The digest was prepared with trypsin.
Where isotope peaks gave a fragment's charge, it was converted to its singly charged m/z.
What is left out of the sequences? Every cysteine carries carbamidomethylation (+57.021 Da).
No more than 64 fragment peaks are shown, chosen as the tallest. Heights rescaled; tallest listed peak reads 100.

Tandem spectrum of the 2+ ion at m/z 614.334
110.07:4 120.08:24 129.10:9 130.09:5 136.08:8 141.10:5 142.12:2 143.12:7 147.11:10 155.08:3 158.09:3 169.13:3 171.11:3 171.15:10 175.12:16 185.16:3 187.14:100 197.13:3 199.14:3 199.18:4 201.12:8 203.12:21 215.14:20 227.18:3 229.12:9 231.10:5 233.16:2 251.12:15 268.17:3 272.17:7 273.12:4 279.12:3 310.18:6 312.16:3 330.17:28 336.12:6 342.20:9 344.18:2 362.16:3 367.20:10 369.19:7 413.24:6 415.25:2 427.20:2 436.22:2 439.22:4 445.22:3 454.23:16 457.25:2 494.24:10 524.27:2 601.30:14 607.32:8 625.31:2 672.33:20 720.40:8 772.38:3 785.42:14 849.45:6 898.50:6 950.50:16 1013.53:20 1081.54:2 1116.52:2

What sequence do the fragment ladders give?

For precursor m/z 614.334 and charge 2+: neutral mass 1226.653 Da.

y ions: C-terminus first, starting mass water plus a proton (19.018):
y1 147.11: +128.09 = K
y2 310.18: +163.07 = Y
y3 367.20: +57.02 = G
y4 454.23: +87.03 = S
y5 601.30: +147.07 = F
y6 672.33: +71.03 = A
y7 785.42: +113.09 = L/I
y8 898.50: +113.08 = L/I
y9 1013.53: +115.03 = D
Subtracting the last y ion from MH+: 214.13 = a mass that would fit L/I + T

b ladder as read from the N-terminus, with a proton (1.007) as the base:
b2 215.14: +214.13 = a mass that would fit L/I + T
b3 330.17: +115.03 = D

Partial sequence: <214.13>DLLAFSGYK. Each L may be isoleucine.

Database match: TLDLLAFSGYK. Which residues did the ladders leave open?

214.13: TL, 214.132 by calculation
Its calculated mass is 1226.655 Da, and the precursor gives 1226.653.

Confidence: 0.99
Peaks accounted for: [(120.08, "imm. F"), (129.10, "y1-H2O"), (130.09, "y1-NH3"), (136.08, "imm. Y"), (147.11, "y1"), (187.14, "a2"), (197.13, "b2-H2O"), (199.18, "internal LL-CO"), (201.12, "internal LD-CO"), (215.14, "b2"), (227.18, "internal LL"), (229.12, "internal LD"), (310.18, "y2"), (312.16, "b3-H2O"), (330.17, "b3"), (342.20, "internal LDL"), (367.20, "y3"), (413.24, "internal DLLA"), (436.22, "y4-H2O"), (454.23, "y4"), (601.30, "y5"), (672.33, "y6"), (785.42, "y7"), (898.50, "y8"), (1013.53, "y9")]